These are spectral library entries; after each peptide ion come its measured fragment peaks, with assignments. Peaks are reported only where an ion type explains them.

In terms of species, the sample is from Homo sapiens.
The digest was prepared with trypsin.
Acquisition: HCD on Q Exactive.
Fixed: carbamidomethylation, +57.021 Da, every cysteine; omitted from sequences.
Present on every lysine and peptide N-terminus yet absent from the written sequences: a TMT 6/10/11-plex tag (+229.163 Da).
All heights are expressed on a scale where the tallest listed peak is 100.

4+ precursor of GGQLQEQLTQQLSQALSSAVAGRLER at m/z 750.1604
| 175.119 | 21 | (y1+)
| 216.098 | 10 | (SQ internal)
| 230.114 | 10 | (TQ internal)
| 230.170 | 62 | (intact tag)
| 240.098 | 25 | (QE-H2O internal)
| 242.150 | 10 | (QL internal)
| 258.108 | 13 | (QE internal)
| 344.215 | 9 | (b2+)
| 444.277 | 14 | (a3+)
| 472.272 | 100 | (b3+)
| 557.361 | 20 | (a4+)
| 585.356 | 61 | (b4+)
| 615.352 | 14 | (y12++)
| 679.380 | 8 | (y13++)
| 684.378 | 9 | (y6-NH3+)
| 713.415 | 51 | (b5+)
| 722.897 | 47 | (y14++)
| 779.438 | 37 | (y15++)
| 834.958 | 12 | (y16-NH3++)
| 842.457 | 32 | (b6+)
| 843.468 | 39 | (y16++)
| 898.985 | 16 | (y17-NH3++)
| 907.497 | 21 | (y17++)
| 942.519 | 9 | (a7+)
| 958.021 | 44 | (y18++)
| 970.516 | 31 | (b7+)
| 1014.564 | 16 | (y19++)
| 1028.551 | 15 | (y10-NH3+)
| 1083.595 | 8 | (b8+)
| 1141.634 | 10 | (y11-NH3+)
| 1212.671 | 9 | (y12-NH3+)
How sure: near certain